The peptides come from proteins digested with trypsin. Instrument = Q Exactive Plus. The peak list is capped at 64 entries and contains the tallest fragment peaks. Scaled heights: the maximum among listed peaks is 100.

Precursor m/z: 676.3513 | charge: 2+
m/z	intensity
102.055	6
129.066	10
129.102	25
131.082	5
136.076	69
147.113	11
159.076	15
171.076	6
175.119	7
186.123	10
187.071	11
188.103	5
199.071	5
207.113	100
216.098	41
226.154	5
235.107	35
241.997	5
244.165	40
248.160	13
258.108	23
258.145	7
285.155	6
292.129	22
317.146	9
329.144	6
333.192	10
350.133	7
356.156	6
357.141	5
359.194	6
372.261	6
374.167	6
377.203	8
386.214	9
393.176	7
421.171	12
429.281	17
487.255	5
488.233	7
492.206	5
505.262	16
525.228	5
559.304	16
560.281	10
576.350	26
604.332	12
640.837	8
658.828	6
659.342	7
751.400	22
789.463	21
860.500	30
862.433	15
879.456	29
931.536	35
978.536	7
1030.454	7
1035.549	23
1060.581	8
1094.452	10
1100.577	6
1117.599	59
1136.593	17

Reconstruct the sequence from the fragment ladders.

A precursor at m/z 676.3513 with charge 2+ means a neutral mass of 1350.688 Da.

y series, reading in from the C-terminus, initial value water plus a proton (19.018):
y1 147.113: +128.095 = K
y2 248.160: +101.047 = T
y3 377.203: +129.043 = E
y4 505.262: +128.059 = Q
y5 604.332: +99.070 = V
y6 751.400: +147.068 = F
y7 879.456: +128.056 = Q
y? 1035.549: +156.093 = a gap that may be R, or G + V (this step gives no order)
y? 1136.593: +101.044 = T
The last y ion falls 215.10 short of MH+, which corresponds to a gap that may be N + T, or Q + S (this step gives no order)

In the b series, reading runs from the N-terminus and begins at a proton (1.007):
b2 216.098: +215.091 = a gap that may be N + T, or Q + S (this step gives no order)
b3 317.146: +101.048 = T
b4 374.167: +57.021 = G

Across the two ladders, b 374.167 to the complement of y 879.456: 99.08 = V

Sequence with mass gaps: <gap 215.091>TGVQFVQETK.

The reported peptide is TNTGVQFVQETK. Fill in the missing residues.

215.091: TN, 215.091 by calculation
Calculated mass 1350.678 Da; observed 1350.688 Da.

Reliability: fairly confident
Identified fragments: 147.11 = y1; 248.16 = y2; 377.20 = y3; 505.26 = y4; 604.33 = y5; 751.40 = y6; 879.46 = y7; 1035.55 = y9; 1136.59 = y10; 216.10 = b2; 317.15 = b3; 374.17 = b4; 129.10 = y1-18; 359.19 = y3-18; 487.26 = y4-18; 488.23 = y4-17; 862.43 = y7-17; 199.07 = b2-17; 356.16 = b4-18; 357.14 = b4-17; 188.10 = a2; 258.15 = int. TGV; 285.16 = int. GVQ; 102.06 = imm(E)